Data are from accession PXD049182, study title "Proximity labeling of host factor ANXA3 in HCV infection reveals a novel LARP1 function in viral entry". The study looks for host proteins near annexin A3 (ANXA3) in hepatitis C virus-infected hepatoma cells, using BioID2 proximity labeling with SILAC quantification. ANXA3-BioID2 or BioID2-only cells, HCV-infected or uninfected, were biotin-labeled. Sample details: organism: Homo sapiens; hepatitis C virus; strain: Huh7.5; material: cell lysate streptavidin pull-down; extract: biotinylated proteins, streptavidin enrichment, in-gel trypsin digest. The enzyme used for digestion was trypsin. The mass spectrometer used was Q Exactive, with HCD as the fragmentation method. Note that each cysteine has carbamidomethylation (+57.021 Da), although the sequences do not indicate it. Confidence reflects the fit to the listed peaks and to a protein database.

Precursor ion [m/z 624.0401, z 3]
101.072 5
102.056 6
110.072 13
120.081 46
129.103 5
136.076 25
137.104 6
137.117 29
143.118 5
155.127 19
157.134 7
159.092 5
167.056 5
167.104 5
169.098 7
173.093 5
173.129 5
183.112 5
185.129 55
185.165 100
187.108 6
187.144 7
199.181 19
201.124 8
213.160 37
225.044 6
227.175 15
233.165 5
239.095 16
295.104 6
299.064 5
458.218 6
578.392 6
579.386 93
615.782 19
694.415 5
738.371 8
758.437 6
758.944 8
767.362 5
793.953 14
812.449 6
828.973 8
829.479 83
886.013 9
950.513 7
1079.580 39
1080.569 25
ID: VIAATNR(+10)VDILDPALLR(+10)
ID confidence: high
Modifications: a heavy SILAC label on R7 and a heavy SILAC label on R17 | Molecular formula: C70[13C]12H144N16[15N]8O24 | Precursor error: +1.8 ppm | Explained intensity: 55% | Bonds covered: 8 of 16 | Measured neutral mass: 1869.098 Da
What each peak is:
- 169.10: internal PA
- 173.09: internal AT
- 185.13: y(1)+
- 185.17: a(2)+
- 199.18: internal IL-CO
- 213.16: b(2)+
- 227.18: internal IL
- 579.39: y(5)+
- 694.42: y(6)+
- 758.44: y(13)++
- 758.94: y(13)++ isotope
- 793.95: y(14)++
- 829.48: y(15)++
- 886.01: y(16)++
- 950.51: b(9)+